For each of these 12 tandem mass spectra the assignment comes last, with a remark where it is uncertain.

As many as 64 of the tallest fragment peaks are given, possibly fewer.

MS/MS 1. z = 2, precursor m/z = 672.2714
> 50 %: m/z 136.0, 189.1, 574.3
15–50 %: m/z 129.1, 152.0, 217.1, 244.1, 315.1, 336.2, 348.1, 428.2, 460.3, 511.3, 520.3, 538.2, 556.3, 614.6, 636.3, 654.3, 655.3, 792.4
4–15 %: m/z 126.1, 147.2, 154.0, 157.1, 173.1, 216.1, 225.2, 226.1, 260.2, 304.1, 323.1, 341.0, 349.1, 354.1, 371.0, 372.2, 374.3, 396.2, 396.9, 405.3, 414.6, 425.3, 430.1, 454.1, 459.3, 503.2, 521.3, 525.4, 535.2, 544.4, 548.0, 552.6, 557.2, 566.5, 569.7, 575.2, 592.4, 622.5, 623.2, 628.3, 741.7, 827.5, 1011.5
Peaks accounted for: 147.2 [y1 +K]; 244.1 [y2 +P]; 459.3 [y4 +SK]; 574.3 [y5 +D]; 336.2 [y6(2+) +P]; 217.1 [b2 +SE]; 304.1 [b3 +S]; 129.1 [y1-H2O]; 226.1 [y2-H2O]; 556.3 [y5-H2O]; 827.5 [y8-H3PO4]; 189.1 [a2]; 623.2 [prec-H3PO4(2+)]
First choice: SESDSS(+79.97)PDSKPK - low; SESDS(+79.97)SPDSKPK - low
The site of the modification is ambiguous.
Source protein: Serine/arginine repetitive matrix protein 2 (Srrm2, Q8BTI8)

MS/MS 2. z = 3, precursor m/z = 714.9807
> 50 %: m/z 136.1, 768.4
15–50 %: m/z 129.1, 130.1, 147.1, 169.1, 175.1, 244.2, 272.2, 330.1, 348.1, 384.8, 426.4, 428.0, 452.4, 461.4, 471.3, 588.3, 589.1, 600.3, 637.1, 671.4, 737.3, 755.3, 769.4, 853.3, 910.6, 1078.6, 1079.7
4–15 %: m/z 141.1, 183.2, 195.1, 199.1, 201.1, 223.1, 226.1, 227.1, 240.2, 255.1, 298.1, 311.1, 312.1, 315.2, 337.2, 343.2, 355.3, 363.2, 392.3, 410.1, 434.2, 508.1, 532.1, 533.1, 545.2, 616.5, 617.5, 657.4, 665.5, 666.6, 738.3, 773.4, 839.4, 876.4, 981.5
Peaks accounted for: 175.1 [y1 +R]; 272.2 [y2 +P]; 343.2 [y3 +A]; 471.3 [y4 +Q]; 600.3 [y5 +E]; 671.4 [y6 +A]; 768.4 [y7 +P]; 384.8 [y7(2+)]; 839.4 [y8 +A]; 910.6 [y9 +A]; 981.5 [y10 +A]; 1078.6 [y11 +P]; 588.3 [y12(2+) +P]; 637.1 [y13(2+) +P]; 255.1 [y2-NH3]; 773.4 [b8-H3PO4]; 853.3 [b8-H2O]; 533.1 [b10(2+) or b11-H3PO4(2+)]; 769.4 [y7+i]; 1079.7 [y11+i]
First choice: GPS(+79.97)PSS(+79.97)PTPPPAAAPAEQAPR - low; GPSPSS(+79.97)PT(+79.97)PPPAAAPAEQAPR - very low; GPSPS(+79.97)S(+79.97)PTPPPAAAPAEQAPR - very low; GPS(+79.97)PSSPT(+79.97)PPPAAAPAEQAPR - very low
The site of the modification is ambiguous.
Source protein: Glucocorticoid-induced transcript 1 protein (Glcci1, Q8K3I9)

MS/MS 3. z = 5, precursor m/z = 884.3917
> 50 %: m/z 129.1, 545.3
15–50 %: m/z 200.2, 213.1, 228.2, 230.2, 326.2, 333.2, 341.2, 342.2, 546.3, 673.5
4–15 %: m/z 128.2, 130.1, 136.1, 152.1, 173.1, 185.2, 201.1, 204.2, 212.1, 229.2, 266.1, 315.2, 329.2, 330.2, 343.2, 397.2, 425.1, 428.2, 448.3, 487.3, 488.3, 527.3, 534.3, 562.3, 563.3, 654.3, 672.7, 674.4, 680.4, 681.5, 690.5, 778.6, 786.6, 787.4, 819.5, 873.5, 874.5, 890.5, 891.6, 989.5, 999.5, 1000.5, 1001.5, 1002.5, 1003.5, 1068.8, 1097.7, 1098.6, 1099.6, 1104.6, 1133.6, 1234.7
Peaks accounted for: no ion series assigned
First choice: none found

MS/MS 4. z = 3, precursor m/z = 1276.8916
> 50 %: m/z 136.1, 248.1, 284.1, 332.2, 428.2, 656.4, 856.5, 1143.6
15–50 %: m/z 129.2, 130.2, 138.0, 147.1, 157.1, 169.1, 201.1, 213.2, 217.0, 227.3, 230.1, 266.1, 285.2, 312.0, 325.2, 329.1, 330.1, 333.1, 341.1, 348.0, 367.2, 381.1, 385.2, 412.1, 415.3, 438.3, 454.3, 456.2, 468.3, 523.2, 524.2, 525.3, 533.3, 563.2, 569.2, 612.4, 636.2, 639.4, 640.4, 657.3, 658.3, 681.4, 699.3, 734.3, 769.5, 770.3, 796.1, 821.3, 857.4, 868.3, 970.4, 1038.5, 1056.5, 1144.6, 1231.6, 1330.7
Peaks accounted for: no ion series assigned
First choice: unknown

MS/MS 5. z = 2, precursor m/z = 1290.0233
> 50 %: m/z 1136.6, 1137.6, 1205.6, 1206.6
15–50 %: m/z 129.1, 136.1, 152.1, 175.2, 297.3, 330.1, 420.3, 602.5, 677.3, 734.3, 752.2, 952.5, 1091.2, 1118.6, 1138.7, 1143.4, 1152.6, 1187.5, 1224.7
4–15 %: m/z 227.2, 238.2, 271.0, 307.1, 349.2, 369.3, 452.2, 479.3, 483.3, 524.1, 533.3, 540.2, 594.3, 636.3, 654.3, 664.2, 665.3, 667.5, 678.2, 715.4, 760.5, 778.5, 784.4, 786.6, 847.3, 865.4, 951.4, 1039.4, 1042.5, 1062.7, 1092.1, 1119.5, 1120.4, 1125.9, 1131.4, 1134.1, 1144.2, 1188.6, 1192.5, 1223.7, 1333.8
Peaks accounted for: 175.2 [y1 +R]; 349.2 [y3 +SS]; 420.3 [y4 +A]; 533.3 [y5 +I]; 677.3 [y7 +GS]; 778.5 [y8 +T]; 865.4 [y9 +S]; 952.5 [y10 +S]; 1039.4 [y11 +S]; 1136.6 [y12 +P]; 1118.6 [y12-H2O]; 1205.6 [y13-H3PO4]; 1333.8 [y14-H3PO4]; 667.5 [y14-H3PO4(2+)]; 271.0 [b3-H3PO4]; 452.2 [b4-H2O]; 715.4 [b7-H3PO4]; 1131.4 [b10-NH3]; 678.2 [y7+i]; 1137.6 [y12+i]; 1206.6 [y13-H3PO4+i]
First choice: S(+79.97)NSTETLS(+79.97)PAKS(+79.97)PSSSTGSIASSR - low; SNS(+79.97)TETLS(+79.97)PAKS(+79.97)PSSSTGSIASSR - very low; SNST(+79.97)ETLS(+79.97)PAKS(+79.97)PSSSTGSIASSR - very low
The site of the modification is ambiguous.
Source protein: Disintegrin and metalloproteinase domain-containing protein 22 (Adam22, Q9R1V6)

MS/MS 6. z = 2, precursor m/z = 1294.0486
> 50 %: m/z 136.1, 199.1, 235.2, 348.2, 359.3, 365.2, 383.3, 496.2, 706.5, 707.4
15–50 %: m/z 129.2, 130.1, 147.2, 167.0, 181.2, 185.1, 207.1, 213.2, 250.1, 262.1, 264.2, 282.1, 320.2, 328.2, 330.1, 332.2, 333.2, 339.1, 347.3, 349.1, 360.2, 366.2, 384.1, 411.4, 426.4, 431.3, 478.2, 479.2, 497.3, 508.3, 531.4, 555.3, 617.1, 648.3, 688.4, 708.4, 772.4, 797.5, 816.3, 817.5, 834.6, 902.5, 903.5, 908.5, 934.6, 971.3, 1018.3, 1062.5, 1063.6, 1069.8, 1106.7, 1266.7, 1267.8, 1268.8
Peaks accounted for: no ion series assigned
First choice: unknown

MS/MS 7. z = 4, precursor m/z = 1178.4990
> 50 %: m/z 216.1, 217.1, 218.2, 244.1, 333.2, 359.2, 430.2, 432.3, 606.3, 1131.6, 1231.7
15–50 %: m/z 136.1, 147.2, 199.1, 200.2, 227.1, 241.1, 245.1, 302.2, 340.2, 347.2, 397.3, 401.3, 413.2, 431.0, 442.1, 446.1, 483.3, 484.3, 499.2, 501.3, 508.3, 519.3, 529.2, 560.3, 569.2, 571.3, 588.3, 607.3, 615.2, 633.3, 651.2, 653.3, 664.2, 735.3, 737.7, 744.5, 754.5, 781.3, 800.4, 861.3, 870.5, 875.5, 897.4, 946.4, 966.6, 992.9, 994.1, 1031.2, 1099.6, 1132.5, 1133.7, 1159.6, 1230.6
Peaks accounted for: no ion series assigned
First choice: no confident match

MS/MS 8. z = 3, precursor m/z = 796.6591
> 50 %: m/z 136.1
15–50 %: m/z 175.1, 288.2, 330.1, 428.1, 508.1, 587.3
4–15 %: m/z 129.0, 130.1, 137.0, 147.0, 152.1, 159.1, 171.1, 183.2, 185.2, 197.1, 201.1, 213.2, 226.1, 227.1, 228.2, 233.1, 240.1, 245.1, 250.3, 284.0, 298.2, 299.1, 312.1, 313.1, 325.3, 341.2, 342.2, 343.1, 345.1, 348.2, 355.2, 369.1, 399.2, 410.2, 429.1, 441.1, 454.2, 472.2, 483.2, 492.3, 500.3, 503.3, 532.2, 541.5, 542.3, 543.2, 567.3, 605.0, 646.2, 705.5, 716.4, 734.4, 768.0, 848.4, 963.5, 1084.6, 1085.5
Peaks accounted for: 175.1 [y1 +R]; 288.2 [y2 +L]; 500.3 [y4 +PD]; 587.3 [y5 +S]; 734.4 [y6 +F]; 848.4 [y7 +N]; 963.5 [y8 +D]; 159.1 [b2 +SA]; 716.4 [y6-H2O]; 299.1 [b4-H3PO4]; 369.1 [a4]
First choice: SAS(+79.97)AIS(+79.97)SDSISTSADNFSPDLR - very low; SASAISS(+79.97)DSIS(+79.97)TSADNFSPDLR - very low; SASAISS(+79.97)DSISTS(+79.97)ADNFSPDLR - very low; SASAISS(+79.97)DSIST(+79.97)SADNFSPDLR - very low
The site of the modification is ambiguous.

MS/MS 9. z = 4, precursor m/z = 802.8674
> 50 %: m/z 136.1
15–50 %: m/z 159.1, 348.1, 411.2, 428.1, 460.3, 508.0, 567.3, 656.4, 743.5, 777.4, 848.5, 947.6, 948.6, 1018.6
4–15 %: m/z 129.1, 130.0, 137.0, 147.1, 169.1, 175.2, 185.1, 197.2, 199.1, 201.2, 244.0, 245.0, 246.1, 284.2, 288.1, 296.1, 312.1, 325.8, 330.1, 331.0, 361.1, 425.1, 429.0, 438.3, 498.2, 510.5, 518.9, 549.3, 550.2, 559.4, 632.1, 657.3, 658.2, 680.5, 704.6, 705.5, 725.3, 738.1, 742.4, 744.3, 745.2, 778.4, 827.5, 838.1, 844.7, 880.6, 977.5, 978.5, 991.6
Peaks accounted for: no ion series assigned
First choice: unknown

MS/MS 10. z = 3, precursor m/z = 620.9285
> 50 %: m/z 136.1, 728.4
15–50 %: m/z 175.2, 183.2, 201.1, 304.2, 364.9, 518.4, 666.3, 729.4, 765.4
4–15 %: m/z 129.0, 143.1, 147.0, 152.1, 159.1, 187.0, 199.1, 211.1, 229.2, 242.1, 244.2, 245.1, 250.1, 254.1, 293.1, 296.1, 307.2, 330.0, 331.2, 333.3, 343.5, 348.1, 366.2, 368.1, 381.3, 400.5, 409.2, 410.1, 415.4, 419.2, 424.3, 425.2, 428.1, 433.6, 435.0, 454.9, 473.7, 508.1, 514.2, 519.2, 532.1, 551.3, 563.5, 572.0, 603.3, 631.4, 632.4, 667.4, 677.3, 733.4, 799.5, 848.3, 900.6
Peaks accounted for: 175.2 [y1 +R]; 304.2 [y2 +E]; 419.2 [y3 +D]; 631.4 [y5 +LV]; 728.4 [y6 +P]; 364.9 [y6(2+)]; 799.5 [y7 +A]; 400.5 [y7(2+)]; 900.6 [y8 +T]; 348.1 [b3-H3PO4]; 428.1 [b3-H2O]; 518.4 [y4 or b10-H3PO4(2+)]; 729.4 [y6+i]
First choice: S(+79.97)T(+79.97)PTAEDVTAPLVDER - low; ST(+79.97)PT(+79.97)AEDVTAPLVDER - very low; S(+79.97)TPT(+79.97)AEDVTAPLVDER - very low; ST(+79.97)PTAEDVT(+79.97)APLVDER - very low
The site of the modification is ambiguous.
Source protein: Microtubule-associated protein tau (Mapt, P10637)

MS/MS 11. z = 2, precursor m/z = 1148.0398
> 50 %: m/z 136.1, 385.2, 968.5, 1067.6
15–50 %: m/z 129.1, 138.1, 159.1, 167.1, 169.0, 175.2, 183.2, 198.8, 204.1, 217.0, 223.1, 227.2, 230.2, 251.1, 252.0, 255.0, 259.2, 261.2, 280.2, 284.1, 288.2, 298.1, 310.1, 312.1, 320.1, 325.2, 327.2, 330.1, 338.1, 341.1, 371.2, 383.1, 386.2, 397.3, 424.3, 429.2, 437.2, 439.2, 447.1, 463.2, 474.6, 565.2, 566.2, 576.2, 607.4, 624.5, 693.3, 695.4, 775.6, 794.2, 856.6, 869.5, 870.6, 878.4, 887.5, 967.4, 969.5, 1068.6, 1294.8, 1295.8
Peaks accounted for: 175.2 [y1 +R]; 288.2 [y2 +I]; 385.2 [y3 +P]; 967.4 [y9]; 251.1 [b2 +SY]; 338.1 [b3 +S]; 439.2 [b4 +T]; 693.3 [b6 +SS(+79.97)]; 624.5 [y6-H3PO4]; 695.4 [y7-H3PO4]; 869.5 [y9-H3PO4]; 968.5 [y10-H3PO4]; 1067.6 [y11-H3PO4]; 1294.8 [y13-H3PO4]; 320.1 [b3-H2O]; 223.1 [a2]; 310.1 [a3]; 136.1 [Imm-Y]; 870.6 [y9-H3PO4+i]; 969.5 [y10-H3PO4+i]; 1068.6 [y11-H3PO4+i]; 1295.8 [y13-H3PO4+i]
First choice: SYSTSS(+79.97)PINIVVSSAGLS(+79.97)PIR - medium; SYSTS(+79.97)SPINIVVSSAGLS(+79.97)PIR - very low
The site of the modification is ambiguous.
Source protein: Catenin delta-2 (Ctnnd2, O35927)

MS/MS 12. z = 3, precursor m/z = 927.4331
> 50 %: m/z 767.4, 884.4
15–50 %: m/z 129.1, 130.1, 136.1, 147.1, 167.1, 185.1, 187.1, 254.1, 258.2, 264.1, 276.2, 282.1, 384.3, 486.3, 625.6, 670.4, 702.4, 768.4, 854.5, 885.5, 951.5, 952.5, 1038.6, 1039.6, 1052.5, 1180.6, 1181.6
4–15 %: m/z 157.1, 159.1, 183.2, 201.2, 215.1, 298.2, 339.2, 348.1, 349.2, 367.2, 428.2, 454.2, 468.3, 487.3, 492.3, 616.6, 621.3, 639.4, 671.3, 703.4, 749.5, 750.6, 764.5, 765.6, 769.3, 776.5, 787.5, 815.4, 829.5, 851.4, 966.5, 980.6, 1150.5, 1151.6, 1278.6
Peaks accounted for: 147.1 [y1 +K]; 276.2 [y2 +E]; 486.3 [y4 +PI]; 670.4 [y6 +PS]; 767.4 [y7 +P]; 384.3 [y7(2+)]; 854.5 [y8 +S]; 951.5 [y9 +P]; 1038.6 [y10 +S]; 1151.6 [y11 +L]; 851.4 [y16(2+)]; 215.1 [b2 +DV]; 702.4 [b6]; 1150.5 [b10]; 1278.6 [b11 +K]; 129.1 [y1-H2O]; 258.2 [y2-H2O]; 468.3 [y4-H2O]; 749.5 [y7-H2O]; 884.4 [b8-H3PO4]; 1052.5 [b10-H3PO4]; 1180.6 [b11-H3PO4]; 187.1 [a2]; 787.5 [a7]; 815.4 [b7 or b14(2+)]; 487.3 [y4+i]; 768.4 [y7+i]; 885.5 [b8-H3PO4+i]; 952.5 [y9+i]; 1039.6 [y10+i]; 1181.6 [b11-H3PO4+i]
First choice: DVSDERLS(+79.97)PAKS(+79.97)PSLSPSPPSPIEK - low; DVSDERLS(+79.97)PAKSPS(+79.97)LSPSPPSPIEK - very low; DVS(+79.97)DERLSPAKS(+79.97)PSLSPSPPSPIEK - very low; DVSDERLS(+79.97)PAKSPSLS(+79.97)PSPPSPIEK - very low
The site of the modification is ambiguous.
Source protein: Microtubule-associated protein 1B (Map1b, P14873)

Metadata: The sample material stems from Mus musculus. Spectrometer: Orbitrap Fusion Lumos. Fragment tolerance: 0.5 m/z.